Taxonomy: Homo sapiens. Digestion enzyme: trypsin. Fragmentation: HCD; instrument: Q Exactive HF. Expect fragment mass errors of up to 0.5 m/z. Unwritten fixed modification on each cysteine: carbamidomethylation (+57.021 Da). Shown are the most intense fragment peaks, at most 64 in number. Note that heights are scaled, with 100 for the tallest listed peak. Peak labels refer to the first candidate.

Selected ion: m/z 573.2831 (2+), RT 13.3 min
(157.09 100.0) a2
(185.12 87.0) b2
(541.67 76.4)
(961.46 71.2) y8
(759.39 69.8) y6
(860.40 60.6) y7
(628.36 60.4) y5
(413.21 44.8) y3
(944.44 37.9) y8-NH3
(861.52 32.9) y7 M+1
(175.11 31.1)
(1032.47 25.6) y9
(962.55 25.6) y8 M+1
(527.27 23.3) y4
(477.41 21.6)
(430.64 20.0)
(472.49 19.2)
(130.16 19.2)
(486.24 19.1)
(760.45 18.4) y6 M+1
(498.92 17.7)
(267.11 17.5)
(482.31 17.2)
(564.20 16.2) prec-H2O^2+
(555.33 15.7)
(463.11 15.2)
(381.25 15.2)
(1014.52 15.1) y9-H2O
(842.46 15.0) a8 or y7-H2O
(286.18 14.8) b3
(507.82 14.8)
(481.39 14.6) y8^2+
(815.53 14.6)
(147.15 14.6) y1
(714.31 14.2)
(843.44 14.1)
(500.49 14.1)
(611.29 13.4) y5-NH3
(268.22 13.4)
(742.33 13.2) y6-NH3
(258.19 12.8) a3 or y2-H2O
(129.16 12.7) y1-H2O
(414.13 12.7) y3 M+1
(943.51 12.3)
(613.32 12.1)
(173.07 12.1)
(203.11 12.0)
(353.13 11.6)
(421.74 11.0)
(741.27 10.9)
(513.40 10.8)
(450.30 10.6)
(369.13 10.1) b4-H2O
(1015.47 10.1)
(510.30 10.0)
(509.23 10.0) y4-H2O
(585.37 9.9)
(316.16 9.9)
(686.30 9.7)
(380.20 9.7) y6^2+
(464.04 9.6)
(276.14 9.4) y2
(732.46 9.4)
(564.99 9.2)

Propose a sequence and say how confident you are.
LATTMTNHEK
Confidence: confident, 99%

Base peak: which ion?
m/z 157.09 = a2; the first 2 residues (LA), charge 1+, minus CO.

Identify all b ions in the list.
b2 and b3.